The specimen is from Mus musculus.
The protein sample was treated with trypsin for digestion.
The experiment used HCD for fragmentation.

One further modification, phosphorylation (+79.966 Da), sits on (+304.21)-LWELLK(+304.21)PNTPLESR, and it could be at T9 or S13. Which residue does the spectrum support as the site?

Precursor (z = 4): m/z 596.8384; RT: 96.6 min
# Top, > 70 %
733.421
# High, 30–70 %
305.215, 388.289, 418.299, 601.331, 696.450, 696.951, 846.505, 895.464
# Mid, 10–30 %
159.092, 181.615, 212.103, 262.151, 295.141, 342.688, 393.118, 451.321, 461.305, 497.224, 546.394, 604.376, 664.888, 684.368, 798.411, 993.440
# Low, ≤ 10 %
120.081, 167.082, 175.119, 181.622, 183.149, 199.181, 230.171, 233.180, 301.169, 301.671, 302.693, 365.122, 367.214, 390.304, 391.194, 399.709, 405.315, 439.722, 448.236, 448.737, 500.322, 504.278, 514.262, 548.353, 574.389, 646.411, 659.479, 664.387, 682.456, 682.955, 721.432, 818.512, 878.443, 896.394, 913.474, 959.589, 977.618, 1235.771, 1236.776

The modification resides on T9; written in full, (+304.21)-LWELLK(+304.21)PNT(+79.97)PLESR. There is a fit between y2 at 262.151, y4 at 504.278 and y5 at 601.331 and T9, and none between y2 at 262.151, y4 at 504.278 and y5 at 601.331 and S13.

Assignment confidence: almost certain
Assignments:
  733.421 b3
  305.215 cleaved tag
  601.331 y5
  696.951 b6 2+ M+1
  846.505 b4
  418.299 b1
  895.464 y8-H3PO4
  696.450 b6 2+
  262.151 y2
  604.376 b2
  684.368 y6-H3PO4
  497.224 y8 2+
  798.411 y7-H3PO4
  546.394 int(LK(+304.21))
  159.092 imm W
  212.103 int(PN)
  393.118 int(PNT(+79.97))
  993.440 y8
  342.688 y6-H3PO4 2+
  504.278 y4
  175.119 y1
  959.589 b5
  391.194 y3
  399.709 y7-H3PO4 2+
  659.479 int(LLK(+304.21))
  448.737 y8-H3PO4 2+ M+1
  390.304 a1
  448.236 y8-H3PO4 2+
  664.387 y9-H3PO4 2+
  818.512 a4
  301.169 y5 2+
  896.394 y7